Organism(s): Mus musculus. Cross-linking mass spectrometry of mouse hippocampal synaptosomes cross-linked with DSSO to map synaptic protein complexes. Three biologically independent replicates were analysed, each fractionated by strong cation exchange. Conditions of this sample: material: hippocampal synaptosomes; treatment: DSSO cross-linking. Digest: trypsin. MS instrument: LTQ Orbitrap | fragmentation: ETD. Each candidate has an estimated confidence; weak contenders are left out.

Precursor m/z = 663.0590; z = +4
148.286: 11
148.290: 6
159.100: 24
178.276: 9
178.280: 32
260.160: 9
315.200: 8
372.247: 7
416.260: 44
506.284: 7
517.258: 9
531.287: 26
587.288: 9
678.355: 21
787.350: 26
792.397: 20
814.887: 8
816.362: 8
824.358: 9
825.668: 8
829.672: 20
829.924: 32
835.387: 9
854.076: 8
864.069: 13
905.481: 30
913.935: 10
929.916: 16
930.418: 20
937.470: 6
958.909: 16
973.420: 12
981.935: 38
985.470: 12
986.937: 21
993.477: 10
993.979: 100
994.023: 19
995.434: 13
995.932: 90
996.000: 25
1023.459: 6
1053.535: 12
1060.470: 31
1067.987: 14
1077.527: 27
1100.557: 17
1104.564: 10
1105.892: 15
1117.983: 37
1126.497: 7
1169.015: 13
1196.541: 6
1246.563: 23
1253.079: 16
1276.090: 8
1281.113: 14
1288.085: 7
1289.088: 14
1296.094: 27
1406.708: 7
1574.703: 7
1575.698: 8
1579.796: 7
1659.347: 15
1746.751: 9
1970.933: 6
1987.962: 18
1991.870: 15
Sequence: ELRDFNLDGAPYGYTPFC(cam)DSRR
Match confidence: 0.99
Modifications: carbamidomethylation on C18
Elemental formula: C116H169N33O37S
Calculated mass: 2648.2078 Da
Precursor error: -0.3 ppm
Explained intensity: 38%
Bond coverage: 13 of 21
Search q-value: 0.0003
Protein: UDP-glucose:glycoprotein glucosyltransferase 1 (Uggt1, Q6P5E4)
Location: 1369-1390
Protein's organism: Mus musculus
Observed mass: 2648.207 Da
Interpreted peaks: c3 at 416.260, z19²⁺ at 1117.983, z18²⁺ at 1060.470, c7 at 905.481, c9 at 1077.527, z13²⁺ at 787.350, c4 at 531.287, z1 at 159.100, c21²⁺ at 1246.563, c5 at 678.355, z17²⁺ at 986.937, z16²⁺ M+1 at 930.418, c6 at 792.397, z16²⁺ at 929.916, c16²⁺ at 913.935, z4 at 517.258, z21³⁺ at 835.387, z15+H at 1746.751, z6 at 824.358, c2 at 260.160, z2 at 315.200, c14²⁺ at 814.887, z13+H M+1 at 1575.698, z13+H at 1574.703, z8+H at 1023.459